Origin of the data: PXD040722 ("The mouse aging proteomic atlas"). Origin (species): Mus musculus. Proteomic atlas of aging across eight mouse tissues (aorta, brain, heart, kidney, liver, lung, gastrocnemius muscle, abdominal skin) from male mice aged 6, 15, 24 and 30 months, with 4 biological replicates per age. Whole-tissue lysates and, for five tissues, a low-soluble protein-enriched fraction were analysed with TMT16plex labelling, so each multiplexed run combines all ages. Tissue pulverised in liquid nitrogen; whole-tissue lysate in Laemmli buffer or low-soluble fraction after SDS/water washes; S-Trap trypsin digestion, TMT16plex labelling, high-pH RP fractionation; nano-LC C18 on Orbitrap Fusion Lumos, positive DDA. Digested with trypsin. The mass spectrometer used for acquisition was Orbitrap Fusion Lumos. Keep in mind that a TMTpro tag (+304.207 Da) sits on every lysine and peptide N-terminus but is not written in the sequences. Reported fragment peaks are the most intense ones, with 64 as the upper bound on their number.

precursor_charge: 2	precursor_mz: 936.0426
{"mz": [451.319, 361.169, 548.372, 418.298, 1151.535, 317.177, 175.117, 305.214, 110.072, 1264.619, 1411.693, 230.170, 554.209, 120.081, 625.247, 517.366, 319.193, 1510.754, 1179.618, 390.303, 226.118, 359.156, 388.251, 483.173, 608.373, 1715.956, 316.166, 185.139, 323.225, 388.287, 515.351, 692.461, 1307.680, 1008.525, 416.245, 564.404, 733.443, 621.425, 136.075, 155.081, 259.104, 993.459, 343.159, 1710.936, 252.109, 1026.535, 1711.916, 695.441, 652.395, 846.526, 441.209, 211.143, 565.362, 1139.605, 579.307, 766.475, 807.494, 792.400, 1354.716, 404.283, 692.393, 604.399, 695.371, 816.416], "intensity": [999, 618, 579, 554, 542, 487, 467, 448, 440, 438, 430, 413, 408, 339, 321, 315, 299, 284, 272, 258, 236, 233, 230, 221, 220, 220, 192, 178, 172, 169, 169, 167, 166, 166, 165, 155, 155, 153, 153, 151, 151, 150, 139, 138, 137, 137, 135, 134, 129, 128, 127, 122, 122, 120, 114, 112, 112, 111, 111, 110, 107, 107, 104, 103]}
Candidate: LVSELW[Dioxidation]DAGIK
Confidence in the match: 90%
Modified residues: dioxidation on W6
Calculated monoisotopic mass: 1870.0697 Da
Share of listed intensity explained: 27%
Bond coverage: 10 of 10
Species: Mus musculus
Precursor neutral mass: 1870.071 Da
Annotation: y1+ (451.319) | y2+ (564.404) | y3+ (621.425) | y4+ (692.461) | y5+ (807.494) | y9+ (1354.716) | b1+ (418.298) | b2+ (517.366) | b3+ (604.399) | b4+ (733.443) | b5+ (846.526) | b7+ (1179.618) | b9+ (1307.680) | y6-NH3+ (1008.525) | a1+ (390.303) | tag ion (305.214)